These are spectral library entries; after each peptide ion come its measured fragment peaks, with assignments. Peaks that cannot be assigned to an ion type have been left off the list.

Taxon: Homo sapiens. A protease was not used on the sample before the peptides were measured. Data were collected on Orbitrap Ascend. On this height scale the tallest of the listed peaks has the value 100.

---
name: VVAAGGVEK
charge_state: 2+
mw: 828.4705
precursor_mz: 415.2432
x: [631.341, 171.149, 560.304, 730.410, 489.267, 199.144, 276.156, 258.145, 129.102, 432.245, 257.125, 270.181, 613.330, 375.224, 147.113, 285.156, 130.086]
RelativeIntensity: [100, 41, 16, 15, 13, 9, 8, 6, 3, 3, 2, 2, 2, 2, 2, 2, 1]
ann: ["y7", "a2", "y6", "y8", "y5", "b2", "y2", "y2-H2O", "y1-H2O", "y4", "internal AAGG", "b3", "y7-H2O", "y3", "y1", "internal AGGV", "y1-NH3"]
Reliability: near certain

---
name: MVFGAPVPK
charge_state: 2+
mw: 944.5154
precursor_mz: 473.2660
x: [715.415, 120.081, 203.121, 244.166, 568.345, 129.102, 440.287, 226.155, 231.116]
RelativeIntensity: [100, 66, 62, 25, 22, 17, 10, 10, 9]
ann: ["y7", "imm. F", "a2", "y2", "y6", "y1-H2O", "y4", "y2-H2O", "b2"]
Reliability: near certain

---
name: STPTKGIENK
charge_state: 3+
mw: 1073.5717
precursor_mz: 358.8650
x: [129.102, 789.446, 886.502, 560.304, 688.399, 130.086, 161.092, 189.087, 261.156, 395.227, 147.113, 296.172, 258.145, 372.187, 244.129, 327.204]
RelativeIntensity: [100, 55, 49, 36, 33, 29, 21, 17, 15, 14, 14, 12, 10, 10, 9, 7]
ann: ["y1-H2O", "y7", "y8", "y5", "y6", "y1-NH3", "a2", "b2", "y2", "y7++", "y1", "y8+++", "b5++", "y3-H2O", "y2-NH3", "internal PTK"]
Reliability: near certain

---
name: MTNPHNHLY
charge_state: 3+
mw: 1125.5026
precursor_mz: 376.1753
x: [780.378, 136.076, 110.071, 486.222, 599.307, 182.081, 365.193, 432.225, 342.168, 295.165, 546.267, 349.162]
RelativeIntensity: [100, 37, 16, 16, 13, 13, 9, 9, 8, 7, 7, 6]
ann: ["y6", "imm. Y", "imm. H", "internal PHNH", "internal PHNHL", "y1", "internal NHL", "y3", "y5++", "y2", "y4", "internal NPH"]
Reliability: near certain

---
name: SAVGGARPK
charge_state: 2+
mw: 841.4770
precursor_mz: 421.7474
x: [585.347, 684.415, 129.102, 244.166, 131.082, 528.327, 159.077, 342.189, 226.156, 568.322, 354.178, 378.230, 372.188, 293.177, 471.305, 147.113, 258.145, 130.087]
RelativeIntensity: [100, 53, 35, 22, 19, 14, 6, 6, 5, 4, 4, 3, 3, 3, 2, 2, 2, 1]
ann: ["y6", "y7", "y1-H2O", "y2", "a2", "y5", "b2", "internal GGAR", "y2-H2O", "y6-NH3", "b5-H2O", "y8++", "b5", "y6++", "y4", "y1", "b3", "y1-NH3"]
Reliability: near certain